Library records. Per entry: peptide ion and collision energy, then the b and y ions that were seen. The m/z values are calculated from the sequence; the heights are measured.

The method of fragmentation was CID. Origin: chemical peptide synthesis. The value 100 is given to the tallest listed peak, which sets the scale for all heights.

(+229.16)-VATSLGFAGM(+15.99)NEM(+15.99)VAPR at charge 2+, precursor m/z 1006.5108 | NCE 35
588.3555 20 b4
701.4395 40 b5
758.4610 40 b6
905.5294 40 b7
976.5665 100 b8
979.4336 20 y8
1311.5820 40 y12

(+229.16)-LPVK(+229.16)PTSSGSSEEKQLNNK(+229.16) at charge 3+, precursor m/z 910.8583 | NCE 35
343.2543 6 b1
359.2265 6 y4++
376.2757 51 y1
440.3070 1 b2
448.8203 9 b4++
487.3032 6 y6++
490.3187 25 y2
497.3467 1 b5++
539.3754 3 b3
547.8705 5 b6++
551.8245 3 y7++
591.3865 3 b7++
604.3616 37 y3
616.3458 6 y8++
634.9026 4 b8++
659.8618 17 y9++
663.4133 5 b9++
703.3779 10 y10++
706.9293 20 b10++
717.4457 53 y4
731.8886 16 y11++
750.4453 63 b11++
775.4046 8 y12++
814.9666 8 b12++
818.9206 18 y13++
845.5042 21 y5
869.4445 25 y14++
879.4879 100 b13++
896.6334 29 b4
917.9708 4 y15++
943.5354 7 b14++
973.5992 20 y6
993.6861 9 b5
1007.5647 74 b15++
1064.1067 47 b16++
1094.7338 5 b6
1096.5997 5 y16++
1102.6418 5 y7
1121.1282 44 b17++
1146.1340 4 y17++
1178.1497 44 b18++
1181.7659 7 b7
1194.6604 9 y18++
1231.6843 18 y8
1268.7979 9 b8
1318.7164 3 y9
1325.8193 2 b9
1405.7484 2 y10
1412.8513 2 b10
1462.7699 5 y11
1499.8834 6 b11
1757.9685 6 b13

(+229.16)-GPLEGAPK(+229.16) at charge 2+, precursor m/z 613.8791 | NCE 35
287.1917 17 b1
376.2757 9 y1
384.2444 2 b2
470.7869 4 y7++
473.3285 100 y2
497.3285 17 b3
544.3656 7 y3
601.3871 57 y4
626.3711 49 b4
683.3926 20 b5
730.4297 16 y5
754.4297 55 b6
843.5137 3 y6
851.4824 2 b7
940.5665 24 y7

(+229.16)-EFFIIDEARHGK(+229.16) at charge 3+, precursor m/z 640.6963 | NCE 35
285.6817 6 y3++
359.2128 9 b1
363.7322 2 y4++
376.2757 10 y1
399.2508 69 y5++
433.2972 12 y2
463.7721 100 y6++
506.2812 6 b2
521.2856 3 y7++
570.3561 23 y3
577.8276 14 y8++
634.3696 4 y9++
653.3496 7 b3
675.8664 12 b9++
707.9039 8 y10++
726.4572 2 y4
744.3959 4 b10++
766.4337 12 b4
772.9066 5 b11++
781.4380 23 y11++
879.5178 5 b5
926.5369 1 y6
994.5447 38 b6
1123.5873 14 b7
1194.6244 1 b8

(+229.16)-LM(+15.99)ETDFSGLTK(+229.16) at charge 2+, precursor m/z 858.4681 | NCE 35
343.2543 15 b1
376.2757 19 y1
477.3234 18 y2
490.2897 4 b2
590.4075 6 y3
619.3323 9 b3
647.4290 21 y4
720.3799 4 b4
734.4610 19 y5
835.4069 46 b5
881.5294 100 y6
982.4753 7 b6
996.5563 18 y7
1069.5073 7 b7
1097.6040 27 y8
1126.5288 4 b8
1226.6466 13 y9
1239.6129 8 b9
1340.6605 6 b10
1373.6820 8 y10

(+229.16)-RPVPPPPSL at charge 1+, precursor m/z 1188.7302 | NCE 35
386.2713 9 b1
413.2395 32 y4
483.3241 4 b2
510.2922 15 y5
582.3925 23 b3
607.3450 100 y6
679.4453 2 b4
776.4980 3 b5
803.4662 4 y8
873.5508 2 b6
970.6036 2 b7
1057.6356 25 b8

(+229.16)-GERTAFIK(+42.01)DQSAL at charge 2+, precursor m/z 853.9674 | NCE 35
416.2343 2 b2
418.2296 1 y4
446.2479 1 b6++
572.3354 3 b3
587.8427 9 b8++
645.3562 100 b9++
646.3539 13 y11++
673.3831 2 b4
703.3621 3 y6
709.3855 23 b10++
710.8752 6 y12++
744.4202 12 b5
752.9015 30 b11++
788.4200 28 b12++
816.4462 2 y7
891.4886 3 b6
1004.5726 8 b7
1174.6782 4 b8
1289.7051 4 b9
1291.7004 1 y11

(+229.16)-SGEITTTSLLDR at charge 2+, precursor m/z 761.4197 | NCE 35
290.1459 2 y2
317.2022 9 b1
374.2237 7 b2
403.2299 3 y3
503.2663 65 b3
516.3140 5 y4
603.3461 10 y5
616.3503 32 b4
704.3937 11 y6
717.3980 25 b5
805.4414 14 y7
818.4457 13 b6
906.4891 34 y8
919.4934 13 b7
1006.5255 16 b8
1019.5732 47 y9
1119.6095 17 b9
1148.6157 7 y10
1205.6372 22 y11
1232.6936 15 b10
1347.7205 100 b11

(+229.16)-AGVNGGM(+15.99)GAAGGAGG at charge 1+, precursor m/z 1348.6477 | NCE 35
457.2972 15 b3
517.2365 2 y8
571.3401 38 b4
628.3616 19 b5
664.2719 2 y9
685.3831 41 b6
778.3148 2 y11
832.4185 24 b7
889.4399 17 b8
892.3577 7 y12
960.4771 70 b9
991.4261 2 y13
1031.5142 91 b10
1048.4476 15 y14
1088.5356 32 b11
1145.5571 38 b12
1216.5942 100 b13
1273.6156 35 b14

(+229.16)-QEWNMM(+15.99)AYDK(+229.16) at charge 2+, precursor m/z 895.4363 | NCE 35
376.2757 100 y1
487.2714 40 b2
725.4031 20 y4
787.3936 20 b4
918.4341 20 b5
1414.5969 40 b9